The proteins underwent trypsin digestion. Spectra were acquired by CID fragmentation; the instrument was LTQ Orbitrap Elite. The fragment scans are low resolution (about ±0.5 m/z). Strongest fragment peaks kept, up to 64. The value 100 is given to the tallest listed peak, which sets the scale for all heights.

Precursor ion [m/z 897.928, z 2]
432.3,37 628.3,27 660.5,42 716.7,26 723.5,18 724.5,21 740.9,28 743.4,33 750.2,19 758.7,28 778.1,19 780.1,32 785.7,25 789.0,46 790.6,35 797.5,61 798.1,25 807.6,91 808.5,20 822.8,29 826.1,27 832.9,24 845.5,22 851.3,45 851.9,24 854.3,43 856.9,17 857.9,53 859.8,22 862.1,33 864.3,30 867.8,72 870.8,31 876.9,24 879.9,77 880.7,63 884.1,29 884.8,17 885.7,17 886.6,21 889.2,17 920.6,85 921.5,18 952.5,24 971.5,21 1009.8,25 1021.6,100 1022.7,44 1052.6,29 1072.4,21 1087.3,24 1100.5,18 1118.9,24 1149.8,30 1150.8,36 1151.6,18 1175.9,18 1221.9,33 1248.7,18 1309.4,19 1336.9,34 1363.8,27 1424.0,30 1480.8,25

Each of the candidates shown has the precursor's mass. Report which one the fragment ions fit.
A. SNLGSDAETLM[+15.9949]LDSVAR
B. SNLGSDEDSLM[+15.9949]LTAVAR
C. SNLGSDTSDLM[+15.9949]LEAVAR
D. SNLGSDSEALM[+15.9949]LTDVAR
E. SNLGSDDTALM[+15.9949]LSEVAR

A, i.e. SNLGSDAETLM[+15.9949]LDSVAR. b and y ions matched in the spectrum: 15 for A, 7 for B, 8 for C, 8 for D and 8 for E.

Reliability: 99%
Assigned peaks: {"432.3": "y4+", "628.3": "b7-NH3+", "660.5": "y6+", "797.5": "y15++", "807.6": "y7+", "808.5": "y7+ isotope", "889.2": "prec-H2O++", "920.6": "y8+", "921.5": "y8+ isotope", "971.5": "b10-NH3+", "1021.6": "y9+", "1022.7": "y9+ isotope", "1150.8": "y10+", "1221.9": "y11+", "1248.7": "b12+", "1336.9": "y12+", "1363.8": "b13+", "1424.0": "y13+", "1480.8": "y14+"}